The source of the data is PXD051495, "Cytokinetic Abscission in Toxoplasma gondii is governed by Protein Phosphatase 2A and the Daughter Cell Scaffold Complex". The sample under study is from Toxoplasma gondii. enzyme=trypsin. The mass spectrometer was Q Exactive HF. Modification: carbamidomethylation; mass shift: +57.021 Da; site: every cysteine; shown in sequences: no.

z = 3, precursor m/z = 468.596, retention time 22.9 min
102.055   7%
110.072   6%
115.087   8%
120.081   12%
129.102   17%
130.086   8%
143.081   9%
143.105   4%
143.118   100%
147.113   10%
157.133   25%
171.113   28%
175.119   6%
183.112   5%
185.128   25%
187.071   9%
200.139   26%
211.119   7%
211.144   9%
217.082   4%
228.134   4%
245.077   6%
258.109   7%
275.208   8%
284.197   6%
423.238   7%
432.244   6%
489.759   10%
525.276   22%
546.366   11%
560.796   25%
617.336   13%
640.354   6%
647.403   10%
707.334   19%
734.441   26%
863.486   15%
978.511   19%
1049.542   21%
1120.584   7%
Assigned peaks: 147.113: y1 +K, 275.208: y2 +K, 546.366: y5 +GTI, 647.403: y6 +T, 734.441: y7 +S, 863.486: y8 +E, 432.244: y8(2+), 978.511: y9 +D, 489.759: y9(2+), 1049.542: y10 +A, 525.276: y10(2+), 1120.584: y11 +A, 560.796: y11(2+), 617.336: y12(2+) +L, 171.113: b2 +GI, 284.197: b3 +L, 129.102: y1-18, 130.086: y1-17, 423.238: y8-18(2+), 143.118: a2, 115.087: int(AA-28), 143.081: int(AA), 157.133: int(LA-28), 185.128: int(LA), 187.071: int(AD), 217.082: int(ES), 245.077: int(DE), 258.109: int(AAD), 102.055: imm E
Best candidate: GILAADESTGTIKK
Assignment confidence: secure, 99%
Chemical formula: C60H106N16O22 | Explained intensity: 82% | Cleavages seen: 10 of 13 | Protein match: Fructose-bisphosphate aldolase 1 (ald-1, Q8I8I2) | Protein's organism: Toxoplasma gondii